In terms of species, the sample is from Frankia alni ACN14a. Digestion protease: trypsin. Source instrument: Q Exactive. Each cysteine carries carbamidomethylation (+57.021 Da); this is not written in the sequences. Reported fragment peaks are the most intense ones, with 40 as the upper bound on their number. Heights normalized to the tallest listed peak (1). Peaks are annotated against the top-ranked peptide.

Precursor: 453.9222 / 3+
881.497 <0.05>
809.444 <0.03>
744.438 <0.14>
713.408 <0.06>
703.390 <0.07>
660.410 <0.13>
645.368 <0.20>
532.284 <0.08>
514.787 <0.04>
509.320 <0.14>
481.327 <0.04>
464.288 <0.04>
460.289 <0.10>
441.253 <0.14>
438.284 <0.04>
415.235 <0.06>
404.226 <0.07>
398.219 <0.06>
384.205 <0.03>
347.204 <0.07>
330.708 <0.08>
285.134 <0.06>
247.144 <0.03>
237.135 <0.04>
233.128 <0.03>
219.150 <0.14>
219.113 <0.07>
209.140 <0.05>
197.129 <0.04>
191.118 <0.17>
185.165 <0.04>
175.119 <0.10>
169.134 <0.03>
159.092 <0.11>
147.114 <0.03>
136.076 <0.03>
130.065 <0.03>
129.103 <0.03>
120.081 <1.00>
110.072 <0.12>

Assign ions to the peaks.
175.12,y1 +R
404.23,y4 +SAA
532.28,y5 +Q
645.37,y6 +L
744.44,y7 +V
881.50,y8 +H
441.25,y8^2
514.79,y9^2 +F
219.11,b2 +FA
191.12,a2
209.14,int HV-CO
237.14,int HV
285.13,int FH
384.21,int FHV
398.22,int LFH
110.07,imm. H
120.08,imm. F

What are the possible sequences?
- FALFHVLQSAAR (firm)
Probably co-isolated: RAPIAFGWLTAR/3 at m/z 453.59, with y3 347.20, b4 438.28, y4 460.29, b5 509.32, y6 703.39, b7 713.41